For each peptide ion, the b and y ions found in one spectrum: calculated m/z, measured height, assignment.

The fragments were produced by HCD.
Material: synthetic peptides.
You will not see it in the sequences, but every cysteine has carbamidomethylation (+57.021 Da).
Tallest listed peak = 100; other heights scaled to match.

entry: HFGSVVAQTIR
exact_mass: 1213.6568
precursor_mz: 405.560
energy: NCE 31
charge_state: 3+
mzs: [175.119, 195.129, 259.158, 264.632, 285.135, 288.203, 294.677, 314.166, 342.156, 349.685, 389.251, 429.188, 464.238, 517.309, 528.257, 588.346, 627.325, 687.415, 826.421]
intensities: [32, 3, 1, 1, 30, 12, 1, 4, 3, 2, 52, 20, 1, 45, 73, 100, 41, 5, 1]
ion: ["y1", "y3²⁺", "y4²⁺", "b5²⁺", "b2", "y2", "y5²⁺", "b6²⁺", "b3", "b7²⁺", "y3", "b4", "b9²⁺", "y4", "b5", "y5", "b6", "y6", "b8"]

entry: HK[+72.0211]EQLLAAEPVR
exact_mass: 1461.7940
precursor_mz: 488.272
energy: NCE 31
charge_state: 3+
mzs: [169.595, 175.119, 186.124, 250.645, 274.187, 298.145, 321.682, 338.182, 354.687, 371.240, 378.224, 411.229, 446.748, 467.225, 482.267, 500.283, 546.788, 563.317, 571.320, 595.283, 642.357, 663.375, 708.367, 755.441, 821.452, 868.525, 892.489, 963.526]
intensities: [1, 23, 5, 1, 2, 20, 1, 13, 12, 44, 2, 8, 6, 7, 6, 28, 1, 2, 52, 59, 100, 1, 70, 18, 8, 2, 6, 1]
ion: ["b2²⁺", "y1", "y3²⁺", "y4²⁺", "y2", "b4²⁺", "y6²⁺", "b2", "b5²⁺", "y3", "y7²⁺", "b6²⁺", "b7²⁺", "b3", "b8²⁺", "y4", "b9²⁺", "y10²⁺", "y5", "b4", "y6", "y11²⁺", "b5", "y7", "b6", "y8", "b7", "b8"]

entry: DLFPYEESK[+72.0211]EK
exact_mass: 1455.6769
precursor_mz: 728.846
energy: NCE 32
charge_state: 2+
mzs: [147.113, 229.118, 276.155, 376.187, 473.239, 476.271, 492.730, 541.256, 563.304, 614.790, 636.303, 692.346, 765.345, 821.389, 984.452, 1081.505, 1228.573]
intensities: [7, 92, 4, 10, 1, 11, 3, 72, 24, 18, 1, 16, 1, 45, 38, 100, 8]
ion: ["y1", "b2", "y2", "b3", "b4", "y3", "y7²⁺", "y8²⁺", "y4", "y9²⁺", "b5", "y5", "b6", "y6", "y7", "y8", "y9"]

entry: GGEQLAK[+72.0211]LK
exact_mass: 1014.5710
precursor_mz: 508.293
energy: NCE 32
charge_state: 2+
mzs: [115.050, 147.113, 244.093, 260.197, 372.151, 435.240, 460.313, 485.235, 531.350, 556.273, 644.434, 756.389, 772.493, 901.535]
intensities: [49, 55, 43, 37, 14, 2, 36, 5, 100, 3, 70, 7, 32, 3]
ion: ["b2", "y1", "b3", "y2", "b4", "b8²⁺", "y3", "b5", "y4", "b6", "y5", "b7", "y6", "y7"]